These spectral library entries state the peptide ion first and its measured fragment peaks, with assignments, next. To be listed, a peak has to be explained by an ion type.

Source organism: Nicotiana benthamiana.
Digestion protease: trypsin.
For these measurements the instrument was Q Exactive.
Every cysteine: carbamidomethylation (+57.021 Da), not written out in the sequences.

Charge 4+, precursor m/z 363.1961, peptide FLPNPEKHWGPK
110.071	5	imm(H)
120.081	100	imm(F)
129.102	14	y1-H2O
130.086	3	y1-NH3
147.113	4	y1
155.081	1	int(GP)
159.091	4	imm(W)
184.108	11	int(PN-CO)
199.107	6	int(PE-CO)
212.103	25	int(PN)
226.155	4	y2-H2O
227.102	7	int(PE)
233.164	35	a2
235.623	2	y4-NH3++
244.165	8	y2
261.159	5	b2
301.186	10	y3
312.665	5	y5++
326.842	4	y8+++
355.198	3	int(PEK)
376.712	3	y6++
397.208	9	y10+++
432.226	2	y7-H2O++
441.234	1	y7++
480.753	4	y8-H2O++
487.266	12	y4
489.761	36	y8++
537.778	2	y9-H2O++
538.270	5	y9-NH3++
546.783	7	y9++
595.309	2	y10++
624.324	11	y5
678.335	2	int(PEKHW)
735.351	3	int(PEKHWG)
752.420	7	y6
863.456	1	y7-H2O
881.461	6	y7
978.513	4	y8
Assignment confidence: secure, 99%